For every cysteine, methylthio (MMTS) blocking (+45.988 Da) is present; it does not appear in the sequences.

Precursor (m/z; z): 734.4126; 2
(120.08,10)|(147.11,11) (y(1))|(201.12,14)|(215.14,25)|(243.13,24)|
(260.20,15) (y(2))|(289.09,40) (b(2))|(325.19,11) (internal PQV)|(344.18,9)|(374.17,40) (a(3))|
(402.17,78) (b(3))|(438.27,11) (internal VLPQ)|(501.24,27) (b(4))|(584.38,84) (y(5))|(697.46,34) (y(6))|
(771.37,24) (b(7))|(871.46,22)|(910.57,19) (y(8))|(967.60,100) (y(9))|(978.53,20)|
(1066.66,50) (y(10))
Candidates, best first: {"[Acetyl]-MDIVGNVLPQVLK": "near certain, 99%"}
PTMs: acetylation on the N-terminus | Chemical formula: C66H114N16O19S | Mass error: -4.1 ppm | Share of listed intensity explained: 82% | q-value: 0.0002 | Neutral mass: 1466.811 Da | Order not shown by the fragments: M1-D2, N6-V7, P9-V11

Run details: Sample organism: Paramecium triaurelia. Sample conditions: strain: 51; material: whole cells; time: about 1.5 h before onset of autogamy; extract: anti-FLAG immunoprecipitation. The digestion used trypsin. Instrument = LTQ Orbitrap Elite.